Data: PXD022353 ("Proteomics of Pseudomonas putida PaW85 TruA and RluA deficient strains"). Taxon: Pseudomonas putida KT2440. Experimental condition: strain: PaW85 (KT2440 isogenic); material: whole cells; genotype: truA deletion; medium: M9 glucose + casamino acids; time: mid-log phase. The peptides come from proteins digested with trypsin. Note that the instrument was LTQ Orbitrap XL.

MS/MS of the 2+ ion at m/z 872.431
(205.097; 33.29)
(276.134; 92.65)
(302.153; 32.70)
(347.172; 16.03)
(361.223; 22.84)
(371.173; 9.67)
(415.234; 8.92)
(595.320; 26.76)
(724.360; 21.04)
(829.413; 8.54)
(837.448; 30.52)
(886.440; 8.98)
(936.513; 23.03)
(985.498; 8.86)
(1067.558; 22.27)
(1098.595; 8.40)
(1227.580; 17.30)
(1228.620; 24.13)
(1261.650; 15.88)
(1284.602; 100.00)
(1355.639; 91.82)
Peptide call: FGAIAGC[+57.0215]MVIEGTVYR
ID confidence: near certain
Formula: C77H122N20O22S2; Backbone bonds with an ion: 10 of 15; From protein: Translation initiation factor IF-2 (infB, Q88DV7); Protein positions: 766-781; Neutral mass: 1742.847 Da; Order taken from the database: F1-G2, G12-R16
Peak annotations: 205.097 is b2, 276.134 is b3, 595.320 is y5, 724.360 is y6, 837.448 is y7, 936.513 is y8, 1067.558 is y9, 1227.580 is y10, 1284.602 is y11, 1355.639 is y12